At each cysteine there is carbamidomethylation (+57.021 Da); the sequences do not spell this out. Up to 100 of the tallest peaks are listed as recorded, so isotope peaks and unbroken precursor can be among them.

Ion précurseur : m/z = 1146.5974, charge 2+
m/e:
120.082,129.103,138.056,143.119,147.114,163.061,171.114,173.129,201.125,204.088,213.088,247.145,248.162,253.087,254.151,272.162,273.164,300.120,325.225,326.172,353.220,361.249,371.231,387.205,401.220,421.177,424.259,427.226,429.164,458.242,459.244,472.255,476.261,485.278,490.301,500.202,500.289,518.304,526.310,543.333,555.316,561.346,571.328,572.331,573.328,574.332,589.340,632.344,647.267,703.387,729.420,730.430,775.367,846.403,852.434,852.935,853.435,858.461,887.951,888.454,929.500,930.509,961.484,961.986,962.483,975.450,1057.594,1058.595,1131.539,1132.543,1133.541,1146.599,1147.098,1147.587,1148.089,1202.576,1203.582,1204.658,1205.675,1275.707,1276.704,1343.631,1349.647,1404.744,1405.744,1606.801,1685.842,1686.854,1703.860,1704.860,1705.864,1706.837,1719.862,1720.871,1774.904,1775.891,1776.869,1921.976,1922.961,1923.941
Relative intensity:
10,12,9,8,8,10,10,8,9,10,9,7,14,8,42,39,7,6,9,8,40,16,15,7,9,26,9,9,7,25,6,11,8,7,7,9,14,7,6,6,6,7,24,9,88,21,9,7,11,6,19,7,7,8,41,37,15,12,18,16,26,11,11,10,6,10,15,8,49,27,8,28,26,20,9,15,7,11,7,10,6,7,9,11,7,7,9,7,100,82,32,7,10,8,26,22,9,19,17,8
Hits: {"GLTVFAPSDEAFKAEGVPDLTK": 0.99}
PTMs: none | Molecular formula: C104H162N24O34 | Observed mass: 2291.180 Da | Order not fixed by the main ion series: G1-L2, S8-D9, G16-V17, P18-D19
Peak identities: y1 147.114 | y2 248.162 | y3 361.249 | y5 573.328 | y7 729.420 | y8 858.461 | y9 929.500 | y10 1057.594 | y11 1204.658 | y12 1275.707 | y13 1404.744 | y15 1606.801 | y16 1703.860 | y16(2+) 852.434 | y17 1774.904 | y17(2+) 887.951 | y18 1921.976 | y18(2+) 961.484 | b2 171.114 | b3 272.162 | b4 371.231 | b5 518.304 | b6 589.340 | b17 1719.862 | y1-H2O 129.103 | y5-H2O 555.316 | y16-H2O 1685.842 | b3-H2O 254.151 | b4-H2O 353.220 | b5-H2O 500.289 | b6-H2O 571.328 | a2 143.119 | a6 561.346 | p(2+) 1146.599 | internal-TV-CO 173.129 | internal-TV 201.125 | internal-PD 213.088 | internal-VF 247.145 | internal-PSD 300.120 | internal-PDL 326.172 | internal-PSDE 429.164 | internal-PSDEA 500.202 | internal-PSDEAF 647.267 | imm. F 120.082 | b3 13C 273.164 | b6-H2O 13C 572.331 | y5 13C 574.332 | y7 13C 730.430 | y16(2+) 13C 852.935 | y16(2+) 13C2 853.435 | y17(2+) 13C 888.454 | y9 13C 930.509 | y18(2+) 13C 961.986 | y18(2+) 13C2 962.483 | y10 13C 1058.595 | p(2+) 13C 1147.098 | y12 13C 1276.704 | y13 13C 1405.744 | y16-H2O 13C 1686.854 | y16 13C 1704.860 | y16 13C2 1705.864 | b17 13C 1720.871

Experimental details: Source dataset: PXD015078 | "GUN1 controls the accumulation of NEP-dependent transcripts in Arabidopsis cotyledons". Sampled organism(s): Arabidopsis thaliana. Conditions of this sample: strain: Col-0; genotype: wild type; material: seedlings (cotyledons); treatment: lincomycin; time: 6 days after sowing; extract: soluble protein fraction. The proteins underwent trypsin digestion. Instrument of acquisition: Q Exactive.